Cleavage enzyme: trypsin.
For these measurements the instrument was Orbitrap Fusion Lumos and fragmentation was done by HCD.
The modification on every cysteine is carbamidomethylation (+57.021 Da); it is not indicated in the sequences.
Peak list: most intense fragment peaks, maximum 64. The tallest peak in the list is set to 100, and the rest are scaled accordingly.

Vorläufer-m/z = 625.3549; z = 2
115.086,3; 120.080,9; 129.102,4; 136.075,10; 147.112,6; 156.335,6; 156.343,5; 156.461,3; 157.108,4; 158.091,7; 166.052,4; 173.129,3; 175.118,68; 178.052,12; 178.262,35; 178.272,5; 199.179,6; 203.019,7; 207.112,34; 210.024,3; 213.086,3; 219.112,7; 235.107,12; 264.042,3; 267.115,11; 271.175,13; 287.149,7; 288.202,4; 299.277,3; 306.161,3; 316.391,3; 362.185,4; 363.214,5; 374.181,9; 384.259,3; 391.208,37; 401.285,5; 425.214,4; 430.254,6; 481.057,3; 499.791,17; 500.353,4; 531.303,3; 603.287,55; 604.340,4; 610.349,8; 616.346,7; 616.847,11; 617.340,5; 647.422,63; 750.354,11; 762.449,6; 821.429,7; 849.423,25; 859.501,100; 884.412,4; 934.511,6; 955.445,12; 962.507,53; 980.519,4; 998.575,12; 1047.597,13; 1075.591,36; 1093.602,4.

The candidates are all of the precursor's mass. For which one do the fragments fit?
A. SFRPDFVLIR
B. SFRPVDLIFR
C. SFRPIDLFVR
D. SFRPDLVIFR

Which one? A, SFRPDFVLIR.

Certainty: almost certain
Explained peaks: y1 175.118, y2 288.202, y3 401.285, y4 500.353, y5 647.422, y6 762.449, y7 859.501, y7++ 430.254, b2 235.107, b3 391.208, b5 603.287, b6 750.354, b7 849.423, b7++ 425.214, b8 962.507, b9 1075.591, y1-H2O 157.108, y1-NH3 158.091, y2-NH3 271.175, y3-NH3 384.259, y8-NH3 998.575, y8-NH3++ 499.791, b3-NH3 374.181, a2 207.112, a3 363.214, a7 821.429, a8 934.511, a9 1047.597, precursor-H2O++ 616.346, precursor-NH3++ 616.847, PD internal 213.086, imm(F) 120.080